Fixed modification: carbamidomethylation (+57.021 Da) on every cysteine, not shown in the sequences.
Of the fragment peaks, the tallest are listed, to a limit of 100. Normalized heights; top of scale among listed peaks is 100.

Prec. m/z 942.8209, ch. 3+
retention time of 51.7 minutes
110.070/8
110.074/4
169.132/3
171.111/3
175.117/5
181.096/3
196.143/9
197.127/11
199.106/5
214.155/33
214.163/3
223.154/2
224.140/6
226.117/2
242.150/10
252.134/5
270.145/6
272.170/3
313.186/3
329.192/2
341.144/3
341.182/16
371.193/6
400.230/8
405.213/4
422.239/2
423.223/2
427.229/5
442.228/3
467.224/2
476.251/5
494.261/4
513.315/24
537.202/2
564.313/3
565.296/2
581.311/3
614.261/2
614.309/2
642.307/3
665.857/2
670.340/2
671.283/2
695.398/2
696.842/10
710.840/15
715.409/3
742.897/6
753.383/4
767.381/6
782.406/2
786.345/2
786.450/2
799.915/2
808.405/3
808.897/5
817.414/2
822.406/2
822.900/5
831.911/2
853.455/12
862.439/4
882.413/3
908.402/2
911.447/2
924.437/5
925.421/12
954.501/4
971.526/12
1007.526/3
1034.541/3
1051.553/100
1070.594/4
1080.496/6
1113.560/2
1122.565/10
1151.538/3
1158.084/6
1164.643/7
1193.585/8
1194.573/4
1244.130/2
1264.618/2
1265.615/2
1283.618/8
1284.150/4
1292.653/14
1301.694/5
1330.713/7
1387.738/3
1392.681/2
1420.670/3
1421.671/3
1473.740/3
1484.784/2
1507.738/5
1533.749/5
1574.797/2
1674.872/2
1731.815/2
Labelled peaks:
m/z 175.117: y1 +R
m/z 400.230: y3 +PQ
m/z 513.315: y4 +L
m/z 853.455: y7 +PQD
m/z 427.229: y7++
m/z 954.501: y8 +T
m/z 1051.553: y9 +P
m/z 1164.643: y10 +I
m/z 1301.694: y11 +H
m/z 1473.740: y13 +GD
m/z 1574.797: y14 +T
m/z 1122.565: y20++
m/z 1158.084: y21++ +A
m/z 1244.130: y23++ +TA
m/z 1292.653: y24++ +P
m/z 242.150: b2 +QL
m/z 1007.526: y18-H2O++
m/z 1113.560: y20-H2O++
m/z 1284.150: y24-NH3++
m/z 224.140: b2-H2O
m/z 422.239: b4-H2O
m/z 423.223: b4-NH3
m/z 494.261: b5-NH3
m/z 564.313: b6-H2O
m/z 565.296: b6-NH3
m/z 1507.738: b15-NH3
m/z 822.406: b16-H2O++
m/z 822.900: b16-NH3++
m/z 214.155: a2
m/z 171.111: internal PT-CO
m/z 181.096: internal PT-H2O
m/z 199.106: internal PT
m/z 226.117: internal PQ
m/z 252.134: internal PTA-H2O
m/z 270.145: internal PTA
m/z 341.144: internal PQD
m/z 341.182: internal PDK
m/z 442.228: internal PDKT
m/z 670.340: internal PDKTEV
m/z 110.070: imm. H
Candidate sequences:
  QLPTAAPDKTEVTGDHIPTPQDLPQR via the M+1 peak, good
Monoisotopic mass: 2824.4355 Da | Explained intensity: 58% | Bonds covered: 14 of 25 | From protein: cAMP-regulated phosphoprotein 19 (ARPP19, P56211) | Taxon: Homo sapiens | Measured neutral mass: 2825.441 Da (M+1 peak)

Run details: Origin (species): Homo sapiens. Recorded for this sample: clinical group: histologically normal; time: adult; material: urinary bladder; extract: basic reversed-phase peptide fractionation; method: basic reversed-phase fractionation, LTQ Orbitrap Elite; fraction: 03. Proteins were subjected to digestion with trypsin. The fragments were produced by HCD.